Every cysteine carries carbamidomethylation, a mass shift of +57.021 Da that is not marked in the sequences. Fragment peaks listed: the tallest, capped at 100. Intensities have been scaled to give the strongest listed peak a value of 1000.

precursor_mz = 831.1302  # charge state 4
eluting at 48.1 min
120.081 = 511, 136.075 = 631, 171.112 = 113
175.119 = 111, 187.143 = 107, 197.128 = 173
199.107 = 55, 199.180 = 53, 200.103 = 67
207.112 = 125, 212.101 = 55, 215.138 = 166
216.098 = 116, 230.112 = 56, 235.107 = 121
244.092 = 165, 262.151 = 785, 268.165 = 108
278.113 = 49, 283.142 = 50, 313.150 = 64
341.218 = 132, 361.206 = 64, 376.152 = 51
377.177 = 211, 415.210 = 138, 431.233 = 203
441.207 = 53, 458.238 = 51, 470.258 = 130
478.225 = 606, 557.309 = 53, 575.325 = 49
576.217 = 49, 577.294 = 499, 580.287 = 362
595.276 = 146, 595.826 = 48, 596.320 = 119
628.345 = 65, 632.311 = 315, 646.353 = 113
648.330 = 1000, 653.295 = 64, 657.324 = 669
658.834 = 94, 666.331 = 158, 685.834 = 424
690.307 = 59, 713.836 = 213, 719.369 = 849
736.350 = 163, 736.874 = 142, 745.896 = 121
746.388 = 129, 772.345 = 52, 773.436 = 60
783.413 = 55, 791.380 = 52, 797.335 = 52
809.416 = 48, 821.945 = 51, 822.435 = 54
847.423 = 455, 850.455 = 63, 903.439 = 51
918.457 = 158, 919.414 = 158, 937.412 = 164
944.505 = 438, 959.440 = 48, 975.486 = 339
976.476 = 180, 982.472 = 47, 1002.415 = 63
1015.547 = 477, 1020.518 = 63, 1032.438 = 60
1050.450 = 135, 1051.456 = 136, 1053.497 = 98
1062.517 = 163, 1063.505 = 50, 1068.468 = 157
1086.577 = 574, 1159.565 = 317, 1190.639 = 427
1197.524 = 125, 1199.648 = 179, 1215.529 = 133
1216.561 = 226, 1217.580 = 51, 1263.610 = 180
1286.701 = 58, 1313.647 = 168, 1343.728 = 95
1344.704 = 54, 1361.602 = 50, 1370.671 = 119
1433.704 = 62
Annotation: 175.119 (y1 +R), 262.151 (y2 +S), 377.177 (y3 +D), 478.225 (y4 +T), 577.294 (y5 +V), 648.330 (y6 +A), 719.369 (y7 +A), 847.423 (y8 +Q), 918.457 (y9 +A), 975.486 (y10 +G), 1062.517 (y11 +S), 1159.565 (y12 +P), 580.287 (y12^2+), 1313.647 (y14 +PG), 657.324 (y14^2+), 1370.671 (y15 +G), 685.834 (y15^2+), 736.350 (y16^2+ +T), 1053.497 (y22^2+), 215.138 (b2 +LT), 937.412 (b10), 1068.468 (b11 +M), 1215.529 (b12 +F), 415.210 (y8-H2O^2+), 791.380 (y17-H2O^2+), 197.128 (b2-H2O), 268.165 (b3-H2O), 772.345 (b9-H2O), 919.414 (b10-H2O), 1050.450 (b11-H2O), 1197.524 (b12-H2O), 187.143 (a2), 171.112 (int AV), 200.103 (int AQ), 212.101 (int GPG), 216.098 (int NT), 230.112 (int QT), 278.113 (int YN), 313.150 (int TGPG), 441.207 (int PSGAQ), 120.081 (imm. F), 136.075 (imm. Y), 1051.456 (b11-H2O M+1)
Top candidate: LTAGSGSDTFMFYNTGAQTGPGPSGAQAAVTDSR with an M+1 precursor
Match probability: 85%
Chemical formula: C140H214N40O52S
Theoretical neutral mass: 3319.5051 Da
Cleavages seen: 19 of 33
Protein: Protocadherin alpha-C2 (PCDHAC2, Q9Y5I4)
Location: 797-830
Precursor neutral mass: 3320.492 Da (M+1 peak)

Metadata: Organism: Homo sapiens. Which fragmentation method? HCD.